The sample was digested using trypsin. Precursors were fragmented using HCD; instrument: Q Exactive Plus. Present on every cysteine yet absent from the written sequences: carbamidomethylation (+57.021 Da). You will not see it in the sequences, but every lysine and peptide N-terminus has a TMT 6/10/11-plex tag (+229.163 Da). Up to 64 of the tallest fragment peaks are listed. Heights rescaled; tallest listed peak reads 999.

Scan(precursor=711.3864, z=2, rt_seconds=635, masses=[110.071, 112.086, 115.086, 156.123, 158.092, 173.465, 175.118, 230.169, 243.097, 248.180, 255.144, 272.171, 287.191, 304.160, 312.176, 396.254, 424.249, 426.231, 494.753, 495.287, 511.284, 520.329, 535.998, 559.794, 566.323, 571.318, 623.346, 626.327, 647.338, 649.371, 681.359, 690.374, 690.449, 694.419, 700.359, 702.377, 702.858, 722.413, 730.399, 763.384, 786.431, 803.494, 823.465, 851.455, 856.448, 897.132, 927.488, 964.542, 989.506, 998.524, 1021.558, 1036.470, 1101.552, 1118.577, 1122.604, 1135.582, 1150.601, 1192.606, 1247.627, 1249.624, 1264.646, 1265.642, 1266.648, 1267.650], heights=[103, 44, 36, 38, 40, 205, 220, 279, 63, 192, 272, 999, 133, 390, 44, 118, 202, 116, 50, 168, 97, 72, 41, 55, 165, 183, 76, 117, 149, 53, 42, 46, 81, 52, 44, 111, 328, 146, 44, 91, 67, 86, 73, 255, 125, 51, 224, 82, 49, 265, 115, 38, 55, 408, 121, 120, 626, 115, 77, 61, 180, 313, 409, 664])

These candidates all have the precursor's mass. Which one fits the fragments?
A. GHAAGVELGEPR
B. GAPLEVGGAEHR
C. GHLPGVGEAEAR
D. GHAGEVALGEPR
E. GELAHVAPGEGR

Answer: A
b and y ions matched in the spectrum: 20 for A, 4 for B, 5 for C, 16 for D and 3 for E.

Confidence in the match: 99%
Peak annotations: 175.12 y1 | 272.17 y2 | 571.32 y5 | 700.36 y6 | 856.45 y8 | 927.49 y9 | 998.52 y10 | 1135.58 y11 | 287.19 b1 | 424.25 b2 | 495.29 b3 | 566.32 b4 | 623.35 b5 | 722.41 b6 | 851.46 b7 | 426.23 b7²⁺ | 964.54 b8 | 1021.56 b9 | 511.28 b9²⁺ | 1150.60 b10 | 158.09 y1-NH3 | 255.14 y2-NH3 | 396.25 a2 | 694.42 a6 | 823.47 a7 | 1122.60 a10 | 702.38 precursor-H2O²⁺ | 110.07 H immonium | 112.09 R-NH3 immonium | 230.17 cleaved tag